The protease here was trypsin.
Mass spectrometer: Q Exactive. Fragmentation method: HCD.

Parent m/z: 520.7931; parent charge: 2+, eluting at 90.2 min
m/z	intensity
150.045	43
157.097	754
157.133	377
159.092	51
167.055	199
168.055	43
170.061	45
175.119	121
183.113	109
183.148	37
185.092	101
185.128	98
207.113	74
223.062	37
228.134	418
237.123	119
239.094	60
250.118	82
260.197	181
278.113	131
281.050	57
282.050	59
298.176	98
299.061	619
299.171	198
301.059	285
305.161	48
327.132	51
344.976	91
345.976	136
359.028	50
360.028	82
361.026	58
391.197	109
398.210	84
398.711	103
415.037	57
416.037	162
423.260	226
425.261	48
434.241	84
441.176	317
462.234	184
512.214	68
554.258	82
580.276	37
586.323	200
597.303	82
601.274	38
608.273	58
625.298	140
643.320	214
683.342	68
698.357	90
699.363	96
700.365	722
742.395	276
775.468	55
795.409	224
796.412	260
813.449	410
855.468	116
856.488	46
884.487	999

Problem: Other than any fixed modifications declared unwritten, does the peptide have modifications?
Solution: Modifications to report: none.

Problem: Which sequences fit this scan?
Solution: GVAINYYIK (99%)

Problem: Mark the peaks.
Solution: y(2) = 260.20, y(3) = 423.26, y(4) = 586.32, y(5) = 700.37, y(6) = 813.45, y(7) = 884.49, b(2) = 157.10, b(3) = 228.13, y(5)-NH3 = 683.34, y(6)-NH3++ = 398.71, internal-AI-CO = 157.13, internal-AI = 185.13, internal-NY-CO = 250.12, internal-NY = 278.11, internal-AIN = 299.17, internal-YY = 327.13, internal-INY = 391.20, internal-NYY = 441.18, internal-AINY = 462.23, internal-INYY = 554.26